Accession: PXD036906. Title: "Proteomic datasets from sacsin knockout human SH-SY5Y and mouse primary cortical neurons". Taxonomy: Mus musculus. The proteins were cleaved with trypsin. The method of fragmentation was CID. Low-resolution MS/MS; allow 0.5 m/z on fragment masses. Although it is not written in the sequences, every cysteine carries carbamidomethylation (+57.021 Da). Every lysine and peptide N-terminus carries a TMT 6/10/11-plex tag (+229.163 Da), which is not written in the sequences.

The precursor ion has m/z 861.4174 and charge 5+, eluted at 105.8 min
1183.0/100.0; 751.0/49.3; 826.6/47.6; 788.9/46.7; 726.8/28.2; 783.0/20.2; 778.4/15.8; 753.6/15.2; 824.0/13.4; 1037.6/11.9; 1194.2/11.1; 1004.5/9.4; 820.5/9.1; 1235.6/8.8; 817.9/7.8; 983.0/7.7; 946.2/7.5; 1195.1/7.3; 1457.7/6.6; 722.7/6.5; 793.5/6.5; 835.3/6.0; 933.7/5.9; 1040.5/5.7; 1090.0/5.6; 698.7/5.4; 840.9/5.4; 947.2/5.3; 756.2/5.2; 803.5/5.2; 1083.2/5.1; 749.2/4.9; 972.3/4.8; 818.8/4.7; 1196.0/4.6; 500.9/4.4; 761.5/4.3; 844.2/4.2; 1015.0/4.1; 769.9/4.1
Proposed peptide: VPPPVFYNKPPEIDITCWDADPVPEEEEGFEGGD - 0.60 / other - 0.40
Neutral mass: 4302.051 Da
Labelled peaks:
1183.0/100.0 [?]; 751.0/49.3 [b9²⁺]; 826.6/47.6 [?]; 788.9/46.7 [?]; 726.8/28.2 [?]; 783.0/20.2 [?]; 778.4/15.8 [?]; 753.6/15.2 [?]; 824.0/13.4 [?]; 1037.6/11.9 [?]; 1194.2/11.1 [y11]; 1004.5/9.4 [?]; 820.5/9.1 [?]; 1235.6/8.8 [?]; 817.9/7.8 [?]; 983.0/7.7 [?]; 946.2/7.5 [?]; 1195.1/7.3 [y11+i]; 1457.7/6.6 [?]; 722.7/6.5 [?]; 793.5/6.5 [?]; 835.3/6.0 [?]; 933.7/5.9 [?]; 1040.5/5.7 [?]; 1090.0/5.6 [?]; 698.7/5.4 [?]; 840.9/5.4 [?]; 947.2/5.3 [?]; 756.2/5.2 [?]; 803.5/5.2 [?]; 1083.2/5.1 [b15²⁺]; 749.2/4.9 [?]; 972.3/4.8 [?]; 818.8/4.7 [?]; 1196.0/4.6 [?]; 500.9/4.4 [?]; 761.5/4.3 [?]; 844.2/4.2 [?]; 1015.0/4.1 [?]; 769.9/4.1 [?]